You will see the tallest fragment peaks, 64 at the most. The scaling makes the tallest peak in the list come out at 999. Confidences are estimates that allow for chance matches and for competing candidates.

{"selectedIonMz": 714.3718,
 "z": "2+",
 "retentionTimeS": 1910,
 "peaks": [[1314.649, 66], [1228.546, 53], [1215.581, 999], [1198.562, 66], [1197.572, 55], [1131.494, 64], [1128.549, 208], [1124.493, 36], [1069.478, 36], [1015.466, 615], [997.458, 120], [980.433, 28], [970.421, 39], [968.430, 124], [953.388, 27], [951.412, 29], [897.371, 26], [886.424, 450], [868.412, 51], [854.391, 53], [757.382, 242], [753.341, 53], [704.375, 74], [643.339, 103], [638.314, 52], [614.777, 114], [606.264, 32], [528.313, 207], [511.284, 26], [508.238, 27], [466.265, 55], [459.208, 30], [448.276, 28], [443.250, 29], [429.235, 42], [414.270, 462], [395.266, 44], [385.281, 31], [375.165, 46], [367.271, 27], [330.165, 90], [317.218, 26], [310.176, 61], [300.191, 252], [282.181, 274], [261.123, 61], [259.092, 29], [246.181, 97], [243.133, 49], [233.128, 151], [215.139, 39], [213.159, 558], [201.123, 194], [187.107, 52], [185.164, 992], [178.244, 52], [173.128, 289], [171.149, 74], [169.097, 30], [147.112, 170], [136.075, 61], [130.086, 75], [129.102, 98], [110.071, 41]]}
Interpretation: IVSLEENDNPAVK 99%
Modified residues: none
Molecular formula: C61H102N16O23
Precursor mass error: -0.9 ppm
Intensity explained: 81%
Bonds covered: 12 of 12
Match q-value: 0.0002
Termini: one end was not made by the enzyme
Stretches of unproven order: none
Interpreted peaks: y1-H2O at 129.102, y1-NH3 at 130.086, y1 at 147.112, int. PA at 169.097, int. SL-CO at 173.128, a2 at 185.164, int. VS at 187.107, int. SL at 201.123, b2 at 213.159, int. LE-CO at 215.139, int. LE at 243.133, y2 at 246.181, int. EE at 259.092, b3-H2O at 282.181, b3 at 300.191, y3 at 317.218, int. SLE at 330.165, b4-H2O at 395.266, y4 at 414.270, int. VSLE at 429.235, int. SLEE at 459.208, y9²⁺ at 508.238, y5-NH3 at 511.284, y5 at 528.313, y6 at 643.339, y7 at 757.382, y8-H2O at 868.412, y8 at 886.424, y9 at 1015.466, y10 at 1128.549, y11-H2O at 1197.572, y11-NH3 at 1198.562, y11 at 1215.581, y12 at 1314.649

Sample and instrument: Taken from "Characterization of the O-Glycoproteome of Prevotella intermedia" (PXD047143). The sample derives from Prevotella intermedia ATCC 25611 = DSM 20706. Experimental condition: strain: ATCC 25611. Enzyme used for proteolysis: trypsin. Spectrometer: Orbitrap Fusion Lumos.